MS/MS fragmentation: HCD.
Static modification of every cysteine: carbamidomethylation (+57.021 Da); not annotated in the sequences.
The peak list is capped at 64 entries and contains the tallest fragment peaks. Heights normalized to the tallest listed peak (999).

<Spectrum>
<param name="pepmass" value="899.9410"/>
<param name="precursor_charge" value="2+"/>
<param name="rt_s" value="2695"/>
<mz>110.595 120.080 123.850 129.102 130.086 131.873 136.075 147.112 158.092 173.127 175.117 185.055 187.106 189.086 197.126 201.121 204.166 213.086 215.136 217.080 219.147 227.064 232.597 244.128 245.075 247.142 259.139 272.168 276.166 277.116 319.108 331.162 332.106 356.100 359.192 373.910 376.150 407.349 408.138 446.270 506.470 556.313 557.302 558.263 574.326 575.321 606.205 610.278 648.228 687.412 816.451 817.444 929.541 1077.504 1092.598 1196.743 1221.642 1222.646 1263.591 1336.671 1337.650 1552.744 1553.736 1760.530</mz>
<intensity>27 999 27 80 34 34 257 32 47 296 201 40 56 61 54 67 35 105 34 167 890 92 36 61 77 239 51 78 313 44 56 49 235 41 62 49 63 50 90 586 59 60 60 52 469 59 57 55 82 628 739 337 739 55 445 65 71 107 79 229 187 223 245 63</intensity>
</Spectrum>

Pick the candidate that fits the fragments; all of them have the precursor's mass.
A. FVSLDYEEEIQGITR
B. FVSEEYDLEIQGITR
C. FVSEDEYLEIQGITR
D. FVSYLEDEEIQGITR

C: FVSEDEYLEIQGITR.

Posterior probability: 0.99
What each peak is:
120.080  imm(F)
219.147  a2
816.451  y7
929.541  y8
687.412  y6
446.270  y4
574.326  y5
1092.598  y9
276.166  y2
136.075  imm(Y)
1553.736  y13 isotope
247.142  b2
332.106  internal-SED
1336.671  y11
1552.744  y13
175.117  y1
217.080  internal-SE
1222.646  y10 isotope
227.064  internal-ED-H2O
408.138  internal-DEY
245.075  internal-ED
1221.642  y10
189.086  internal-SE-CO
556.313  y5-H2O
557.302  y5-NH3
187.106  internal-VS
197.126  internal-IT-H2O
259.139  y2-NH3
158.092  y1-NH3
215.136  internal-IT